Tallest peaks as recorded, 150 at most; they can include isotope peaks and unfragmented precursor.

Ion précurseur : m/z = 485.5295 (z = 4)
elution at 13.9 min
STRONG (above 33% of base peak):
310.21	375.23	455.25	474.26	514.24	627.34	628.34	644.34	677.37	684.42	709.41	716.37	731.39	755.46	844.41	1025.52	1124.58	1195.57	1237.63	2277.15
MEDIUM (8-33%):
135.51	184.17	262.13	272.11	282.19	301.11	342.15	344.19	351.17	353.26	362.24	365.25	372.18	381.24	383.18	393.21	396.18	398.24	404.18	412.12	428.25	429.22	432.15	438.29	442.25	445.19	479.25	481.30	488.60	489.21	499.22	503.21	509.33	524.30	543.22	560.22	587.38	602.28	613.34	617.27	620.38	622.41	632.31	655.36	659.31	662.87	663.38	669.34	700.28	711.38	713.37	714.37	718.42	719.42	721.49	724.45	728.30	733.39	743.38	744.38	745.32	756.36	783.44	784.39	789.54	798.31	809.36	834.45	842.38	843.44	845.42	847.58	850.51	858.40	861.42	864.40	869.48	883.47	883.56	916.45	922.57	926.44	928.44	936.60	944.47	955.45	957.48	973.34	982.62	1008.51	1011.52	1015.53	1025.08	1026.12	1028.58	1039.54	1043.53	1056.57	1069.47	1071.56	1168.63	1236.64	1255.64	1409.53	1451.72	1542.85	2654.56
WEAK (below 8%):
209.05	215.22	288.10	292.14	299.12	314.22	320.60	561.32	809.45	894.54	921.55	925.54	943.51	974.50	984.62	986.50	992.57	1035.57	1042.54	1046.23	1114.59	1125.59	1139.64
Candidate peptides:
  LVGKDMANQVKAPLVLKD (90%)
Monoisotopic mass: 1938.0972 Da | Precursor mass error: -4.3 ppm | Share of listed intensity explained: 13% | Measured neutral mass: 1938.089 Da
Ions assigned: [(375.23, "y3"), (381.24, "b4-17"), (479.25, "b9(2+)"), (587.38, "y5"), (644.34, "b6"), (684.42, "y6"), (755.46, "y7"), (883.56, "y8"), (894.54, "b17-18(2+)"), (957.48, "b9"), (982.62, "y9"), (1039.54, "b10-17"), (1056.57, "b10")]

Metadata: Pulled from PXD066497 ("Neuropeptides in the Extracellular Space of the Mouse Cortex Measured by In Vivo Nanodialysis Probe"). organism=Mus musculus. Take into account that no protease digestion was applied to these peptides. Mass spectrometer used: timsTOF Pro.